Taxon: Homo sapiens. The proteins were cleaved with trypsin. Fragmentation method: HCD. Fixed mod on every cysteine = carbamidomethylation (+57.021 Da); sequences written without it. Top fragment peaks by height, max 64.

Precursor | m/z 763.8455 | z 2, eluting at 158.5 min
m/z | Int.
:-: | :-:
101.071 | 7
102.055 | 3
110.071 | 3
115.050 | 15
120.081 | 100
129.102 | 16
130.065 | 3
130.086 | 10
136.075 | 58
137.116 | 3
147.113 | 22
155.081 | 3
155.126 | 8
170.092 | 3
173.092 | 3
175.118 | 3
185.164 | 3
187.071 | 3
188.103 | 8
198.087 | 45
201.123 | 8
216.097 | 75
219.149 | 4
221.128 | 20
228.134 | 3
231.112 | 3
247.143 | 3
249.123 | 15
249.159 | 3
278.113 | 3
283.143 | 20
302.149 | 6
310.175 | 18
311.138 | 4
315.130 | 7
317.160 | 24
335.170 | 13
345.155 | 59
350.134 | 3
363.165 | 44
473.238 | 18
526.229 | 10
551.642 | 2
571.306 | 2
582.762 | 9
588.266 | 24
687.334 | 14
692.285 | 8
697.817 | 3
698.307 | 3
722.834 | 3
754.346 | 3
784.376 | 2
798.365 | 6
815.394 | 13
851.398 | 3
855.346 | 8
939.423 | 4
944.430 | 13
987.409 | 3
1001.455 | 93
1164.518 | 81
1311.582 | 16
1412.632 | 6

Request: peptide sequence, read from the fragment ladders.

The uncharged mass of the precursor at m/z 763.8455 (2+) is 1525.676 Da.

y ladder, read from the C-terminal end, beginning with water plus a proton (19.018):
y1 147.113: +128.095 = K
y2 310.175: +163.062 = Y
y3 473.238: +163.063 = Y
y4 588.266: +115.028 = D
y5 687.334: +99.068 = V
y6 815.394: +128.060 = Q
y7 944.430: +129.036 = E
y8 1001.455: +57.025 = G
y9 1164.518: +163.063 = Y
y10 1311.582: +147.064 = F
y11 1412.632: +101.050 = T
Gap from the last y ion to MH+: 114.05 = a gap consistent with N, or G + G

b ladder from the N-terminus, baseline proton = 1.007:
b ion 115.050: +114.043 = a gap consistent with N, or G + G
b ion 216.097: +101.047 = T
b ion 363.165: +147.068 = F
b ion 526.229: +163.064 = Y
b ion 939.423: +413.194 = a gap of unknown composition

Sequence with mass gaps: <gap 114.043>TFYGEQVDYYK.

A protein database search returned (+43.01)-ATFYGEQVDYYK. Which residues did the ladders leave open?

(+43.01)-A accounts for the 114.043 gap (calc. 114.043).
Calculated mass 1525.673 Da; observed 1525.676 Da.

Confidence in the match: very high, 99%
Peak labels:
- immonium Q, 101.071
- immonium E, 102.055
- b1, 115.050
- immonium F, 120.081
- y1-H2O, 129.102
- y1-NH3, 130.086
- immonium Y, 136.075
- y1, 147.113
- int GE, 187.071
- a2, 188.103
- b2-H2O, 198.087
- b2, 216.097
- int TF-CO, 221.128
- int QV, 228.134
- int TF-H2O, 231.112
- int TF, 249.123
- int FY-CO, 283.143
- y2, 310.175
- int FY, 311.138
- int GEQ, 315.130
- a3, 335.170
- b3-H2O, 345.155
- int YGE, 350.134
- b3, 363.165
- y3, 473.238
- b4, 526.229
- y9++, 582.762
- y4, 588.266
- y5, 687.334
- y11-H2O++, 697.817
- y11-NH3++, 698.307
- y6-NH3, 798.365
- y6, 815.394
- b8, 939.423
- y7, 944.430
- y8, 1001.455
- y9, 1164.518
- y10, 1311.582
- y11, 1412.632